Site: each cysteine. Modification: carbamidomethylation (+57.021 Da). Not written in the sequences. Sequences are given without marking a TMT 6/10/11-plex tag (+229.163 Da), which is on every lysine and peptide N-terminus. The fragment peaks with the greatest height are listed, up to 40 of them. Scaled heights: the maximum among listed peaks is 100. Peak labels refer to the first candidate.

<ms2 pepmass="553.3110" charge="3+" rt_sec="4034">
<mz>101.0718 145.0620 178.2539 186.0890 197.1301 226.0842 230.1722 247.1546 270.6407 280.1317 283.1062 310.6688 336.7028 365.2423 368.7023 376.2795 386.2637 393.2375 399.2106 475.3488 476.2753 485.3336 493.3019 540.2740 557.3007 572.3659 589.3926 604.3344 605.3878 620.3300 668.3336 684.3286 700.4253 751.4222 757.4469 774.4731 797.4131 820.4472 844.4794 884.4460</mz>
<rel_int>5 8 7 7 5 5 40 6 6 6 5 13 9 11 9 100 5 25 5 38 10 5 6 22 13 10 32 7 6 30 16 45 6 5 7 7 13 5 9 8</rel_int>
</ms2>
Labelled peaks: 376.2795 y1, 475.3488 y2, 589.3926 y3, 774.4731 y5, 393.2375 b1, 684.3286 b3, 797.4131 b4, 884.4460 b5, 572.3659 y3-NH3, 700.4253 y4-NH3, 757.4469 y5-NH3, 844.4794 y6-NH3, 365.2423 a1, 145.0620 internal SG, 186.0890 internal GQ, 101.0718 immonium Q, 230.1722 intact tag
Candidates, best first:
1) YM(diox)QLSGQNVK (confidence 0.85)
Modified residues: dioxidation on M2; Elemental formula: C66[13C]8H122N16[15N]2O22S; Monoisotopic mass: 1656.8911 Da; Bond coverage: 7 of 9; Protein match: Chaperone protein HtpG (htpG, Q24VT7); Species: Desulfitobacterium hafniense; Precursor neutral mass: 1656.911 Da; Order not fixed by the main ion series: M2-Q3, G6-Q7

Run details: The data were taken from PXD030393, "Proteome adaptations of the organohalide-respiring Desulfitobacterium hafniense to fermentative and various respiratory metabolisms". This one is from Desulfitobacterium hafniense DCB-2. Enzyme: trypsin. The measurements used Orbitrap Fusion Lumos as the mass spectrometer and HCD for fragmentation.